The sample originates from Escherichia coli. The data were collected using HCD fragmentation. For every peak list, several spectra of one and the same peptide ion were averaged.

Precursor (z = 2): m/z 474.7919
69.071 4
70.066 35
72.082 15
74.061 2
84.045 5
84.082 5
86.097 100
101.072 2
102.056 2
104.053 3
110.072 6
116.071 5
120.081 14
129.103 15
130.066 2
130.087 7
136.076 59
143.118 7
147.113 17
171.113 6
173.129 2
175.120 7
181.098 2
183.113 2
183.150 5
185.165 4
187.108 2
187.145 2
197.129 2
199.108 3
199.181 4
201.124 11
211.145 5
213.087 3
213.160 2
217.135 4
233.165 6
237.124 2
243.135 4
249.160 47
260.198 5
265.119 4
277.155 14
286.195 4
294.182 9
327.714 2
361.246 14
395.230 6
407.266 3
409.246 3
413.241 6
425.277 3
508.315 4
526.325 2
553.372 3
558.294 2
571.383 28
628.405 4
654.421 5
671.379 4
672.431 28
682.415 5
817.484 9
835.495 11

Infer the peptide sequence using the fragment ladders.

Converting the precursor at m/z 474.7919 (2+) to neutral mass gives 947.569 Da.

y series, reading in from the C-terminus, initial value water plus a proton (19.018):
y1 147.113: +128.095 = K
y2 260.198: +113.085 = L/I
y3 361.246: +101.048 = T
y5 571.383: +210.137 = a gap consistent with L/I + P
y6 672.431: +101.048 = T
y7 835.495: +163.064 = Y
Subtracting the last y ion from MH+: 113.08 = L/I

Together the steps give LYT[210.137 Da]TLK, with each open stretch written as its mass. Read L as L or I.

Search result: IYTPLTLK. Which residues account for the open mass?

PL weighs 210.137, for the gap of 210.137.
Total: 947.569 Da calculated, 947.569 Da from the precursor.

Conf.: very strong, 99%
Assignments: 86.10 immonium L/I; 136.08 immonium Y; 249.16 a2; 70.07 immonium P; 571.38 y5; 672.43 y6; 147.11 y1; 129.10 y1-H2O; 277.16 b2; 361.25 y3; 835.50 y7; 817.48 y7-H2O; 130.09 y1-NH3; 413.24 int. TPLT; 171.11 int. TP-CO; 211.15 int. PL; 260.20 y2; 84.08 immonium K-NH3; 654.42 y6-H2O; 183.15 int. PL-CO; 286.20 y5++; 671.38 b6-H2O; 265.12 int. YT; 409.25 y7-H2O++; 553.37 y5-H2O; 425.28 int. PLTL; 199.11 int. TP; 74.06 immonium T; 327.71 y6-H2O++; 237.12 int. YT-CO; 181.10 int. TP-H2O